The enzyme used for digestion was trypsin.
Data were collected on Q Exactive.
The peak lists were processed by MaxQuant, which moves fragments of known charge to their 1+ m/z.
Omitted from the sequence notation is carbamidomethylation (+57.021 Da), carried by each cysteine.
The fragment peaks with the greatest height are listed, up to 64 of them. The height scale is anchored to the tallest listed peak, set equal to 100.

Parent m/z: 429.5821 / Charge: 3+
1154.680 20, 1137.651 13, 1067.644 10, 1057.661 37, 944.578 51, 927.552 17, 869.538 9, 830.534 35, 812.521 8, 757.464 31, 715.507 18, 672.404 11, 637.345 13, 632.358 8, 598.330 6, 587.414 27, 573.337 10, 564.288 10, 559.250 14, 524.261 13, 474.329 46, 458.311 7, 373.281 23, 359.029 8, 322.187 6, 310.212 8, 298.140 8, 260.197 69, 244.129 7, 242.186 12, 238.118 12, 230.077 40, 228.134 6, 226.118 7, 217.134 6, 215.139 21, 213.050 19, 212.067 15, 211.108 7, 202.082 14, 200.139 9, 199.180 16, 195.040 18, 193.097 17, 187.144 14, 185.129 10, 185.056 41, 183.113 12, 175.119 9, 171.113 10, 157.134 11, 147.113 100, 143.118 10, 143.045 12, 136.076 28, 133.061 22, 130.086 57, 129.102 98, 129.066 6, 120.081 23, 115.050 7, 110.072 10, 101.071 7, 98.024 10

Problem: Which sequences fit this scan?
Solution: DNLNDKLTLIK
How sure: 99%
Competing matches: none in contention

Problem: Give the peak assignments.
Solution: y1+ at 147.113, y1-H2O+ at 129.102, y2+ at 260.197, y1-NH3+ at 130.086, y8+ at 944.578, y4+ at 474.329, b2+ at 230.077, y9+ at 1057.661, y7+ at 830.534, y5+ at 587.414, y3+ at 373.281, int. LT at 215.139, y10-NH3+ at 1154.680, b2-NH3+ at 213.050, y6+ at 715.507, y8-NH3+ at 927.552, b2-H2O+ at 212.067, y3++ at 187.144, a2+ at 202.082, y2-H2O+ at 242.186, int. NL-CO at 200.139, y7-H2O+ at 812.521, int. DK at 244.129, int. NL at 228.134

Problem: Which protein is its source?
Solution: Choline transporter-like protein (NEMVEDRAFT_v1g241158, A7RWE1), residues 137 to 147 (other genes whose proteins hold it: 1).

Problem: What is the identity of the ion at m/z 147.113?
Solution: The peak at m/z 147.113 comes from y1+, that is, the last residue (K), charge 1+.

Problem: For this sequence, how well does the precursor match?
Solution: m/z calculated: 429.5820. Resulting error: +0.2 ppm.